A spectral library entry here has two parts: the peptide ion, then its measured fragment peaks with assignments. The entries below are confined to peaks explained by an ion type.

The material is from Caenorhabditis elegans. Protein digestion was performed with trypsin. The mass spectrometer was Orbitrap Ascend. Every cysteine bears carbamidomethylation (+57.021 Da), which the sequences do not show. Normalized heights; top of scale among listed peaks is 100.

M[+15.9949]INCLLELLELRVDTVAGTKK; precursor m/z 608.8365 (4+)
129.102	19	y1-H2O
147.113	6	y1
215.139	6	internal LE-CO
233.132	18	a2
243.134	10	internal LE
252.661	4	y5++
261.127	9	b2
275.081	5	internal NC
275.208	4	y2
375.170	7	b3
388.165	5	internal INC
433.276	10	y4
471.202	4	b4-CH4SO
477.283	7	y13+++
504.314	23	y5
514.978	9	y14+++
535.200	34	b4
557.994	5	y15+++
584.287	4	b5-CH4SO
592.837	7	precursor-CH4SO++++
593.089	11	precursor-CH4SO++++ isotope
593.339	8	precursor-CH4SO++++ 2nd isotope
594.359	31	y11++
603.383	4	y6
620.287	6	a5
648.284	35	b5
649.876	5	y12-H2O++
658.880	71	y12++
687.397	5	y7-NH3
704.429	6	y7
706.417	4	y13-H2O++
715.422	100	y13++
724.739	8	y19+++
744.342	4	b6-NH3
761.368	14	b6
762.958	4	y14-H2O++
771.964	70	y14++
826.413	6	b7-CH4SO
827.483	16	y15-H2O++
836.485	81	y15++
873.386	4	b7-NH3
890.411	33	b7
893.028	26	y16++
949.568	7	y17++
1003.494	11	b8
Certainty: very strong